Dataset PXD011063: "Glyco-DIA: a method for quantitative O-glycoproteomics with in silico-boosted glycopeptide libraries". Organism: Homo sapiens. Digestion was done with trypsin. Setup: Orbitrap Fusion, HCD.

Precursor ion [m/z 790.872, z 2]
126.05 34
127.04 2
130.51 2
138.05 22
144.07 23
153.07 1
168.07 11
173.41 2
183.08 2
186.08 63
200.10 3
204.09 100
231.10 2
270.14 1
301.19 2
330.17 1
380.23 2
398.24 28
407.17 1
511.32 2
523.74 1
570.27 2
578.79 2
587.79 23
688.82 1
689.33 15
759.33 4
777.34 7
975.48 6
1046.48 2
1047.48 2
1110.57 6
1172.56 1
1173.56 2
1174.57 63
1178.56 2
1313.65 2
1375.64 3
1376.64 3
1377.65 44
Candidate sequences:
- AQSM(ox)ETLPPGK with O-linked sugar of composition HexNAc2 (+406.159 Da); the site is not settled 0.90
Observed mass: 1579.729 Da
Ions assigned: 301.19 [y3], 398.24 [y4], 511.32 [y5], 975.48 [y9], 200.10 [b2], 777.34 [b7], 380.23 [y4-H2O], 183.08 [b2-NH3], 759.33 [b7-H2O], 138.05 [oxonium HexNAc fragment], 144.07 [oxonium HexNAc fragment], 168.07 [oxonium HexNAc-2H2O], 186.08 [oxonium HexNAc-H2O], 204.09 [oxonium HexNAc], 587.79 [Y0++], 689.33 [Y1++], 1174.57 [Y0], 1377.65 [Y1], 231.10 [int. ET]